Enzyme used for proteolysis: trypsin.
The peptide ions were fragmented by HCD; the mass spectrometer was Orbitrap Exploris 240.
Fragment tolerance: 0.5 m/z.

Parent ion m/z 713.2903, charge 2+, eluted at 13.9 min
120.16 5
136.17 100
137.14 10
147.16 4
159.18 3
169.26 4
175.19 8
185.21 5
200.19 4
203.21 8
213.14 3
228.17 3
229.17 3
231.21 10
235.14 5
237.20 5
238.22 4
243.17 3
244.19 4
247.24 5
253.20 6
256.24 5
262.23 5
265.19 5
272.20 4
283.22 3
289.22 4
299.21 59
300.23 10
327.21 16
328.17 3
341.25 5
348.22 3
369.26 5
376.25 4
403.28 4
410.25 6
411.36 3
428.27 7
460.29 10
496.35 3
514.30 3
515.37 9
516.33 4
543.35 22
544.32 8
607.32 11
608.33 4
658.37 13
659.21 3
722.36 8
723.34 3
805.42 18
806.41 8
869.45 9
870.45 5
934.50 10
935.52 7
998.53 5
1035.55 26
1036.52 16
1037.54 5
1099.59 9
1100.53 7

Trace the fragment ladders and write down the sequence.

A precursor at m/z 713.2903 with charge 2+ means a neutral mass of 1424.566 Da.

Series: y; read from: C-terminus; start: water plus a proton (19.018):
y1 175.19: +156.17 = R
y2 289.22: +114.03 = N
y3 403.28: +114.06 = N
y4 460.29: +57.01 = G
y5 607.32: +147.03 = a mass that would fit F, or M(+15.99)
y6 722.36: +115.04 = D
y7 869.45: +147.09 = F
y8 998.53: +129.08 = E
y9 1099.59: +101.06 = T
Subtract the last y ion from the whole peptide (MH+): 325.98 = a mass that would fit Y + Y

The b ions, taken from the N-terminus, build up from a proton (1.007):
b2 327.21: +326.20 = a mass that would fit Y + Y
b3 428.27: +101.06 = T

Partial sequence: <gap 326.20>TEFD<gap 147.03>GNNR.

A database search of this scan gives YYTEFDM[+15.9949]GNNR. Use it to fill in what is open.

YY accounts for the 326.20 gap (calc. 326.127).
M[+15.9949] accounts for the 147.03 gap (calc. 147.035).
Peptide mass: 1424.567 Da (calculated).

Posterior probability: 0.99
Peak labels: 120.16: immonium F, 175.19: y1, 272.20: y2-NH3, 289.22: y2, 299.21: a2, 327.21: b2, 403.28: y3, 410.25: b3-H2O, 428.27: b3, 460.29: y4, 607.32: y5, 608.33: y5 13C, 722.36: y6, 723.34: y6 13C, 869.45: y7, 870.45: y7 13C, 998.53: y8, 1099.59: y9, 1100.53: y9 13C